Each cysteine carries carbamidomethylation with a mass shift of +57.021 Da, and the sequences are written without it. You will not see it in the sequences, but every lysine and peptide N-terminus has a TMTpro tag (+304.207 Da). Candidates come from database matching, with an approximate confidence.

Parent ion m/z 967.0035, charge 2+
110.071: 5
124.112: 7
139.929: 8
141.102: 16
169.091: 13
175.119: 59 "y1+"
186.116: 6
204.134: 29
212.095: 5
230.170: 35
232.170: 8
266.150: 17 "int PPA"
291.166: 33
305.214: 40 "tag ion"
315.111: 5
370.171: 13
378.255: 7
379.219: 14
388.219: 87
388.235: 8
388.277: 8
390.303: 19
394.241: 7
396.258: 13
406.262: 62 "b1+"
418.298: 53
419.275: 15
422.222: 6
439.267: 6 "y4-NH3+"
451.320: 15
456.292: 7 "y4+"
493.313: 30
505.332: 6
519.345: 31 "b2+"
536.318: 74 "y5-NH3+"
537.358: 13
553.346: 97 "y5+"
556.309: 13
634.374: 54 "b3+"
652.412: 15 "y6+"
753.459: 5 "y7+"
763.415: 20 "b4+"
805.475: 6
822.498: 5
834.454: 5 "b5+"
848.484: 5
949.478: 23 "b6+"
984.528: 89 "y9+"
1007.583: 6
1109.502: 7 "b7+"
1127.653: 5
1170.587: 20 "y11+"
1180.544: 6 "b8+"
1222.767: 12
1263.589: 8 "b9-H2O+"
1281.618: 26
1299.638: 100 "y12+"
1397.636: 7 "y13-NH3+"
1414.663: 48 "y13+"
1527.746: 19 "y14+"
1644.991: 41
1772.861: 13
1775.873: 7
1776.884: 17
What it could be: {"TLN[Deamidated]EADCATVPPAIR": "firm"}
PTMs: deamidation on N3
Elemental formula: C76[13C]7H138N20[15N]2O28S
Theoretical neutral mass: 1931.9947 Da
Backbone bonds with an ion: 12 of 14
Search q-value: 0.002
Source protein: Succinate dehydrogenase [ubiquinone] flavoprotein subunit, mitochondrial (SDHA, P31040)
Protein positions: 648-662
Protein's organism: Homo sapiens

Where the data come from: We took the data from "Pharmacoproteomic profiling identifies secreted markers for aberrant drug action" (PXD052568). Derived from Homo sapiens. Protein digestion was performed with trypsin.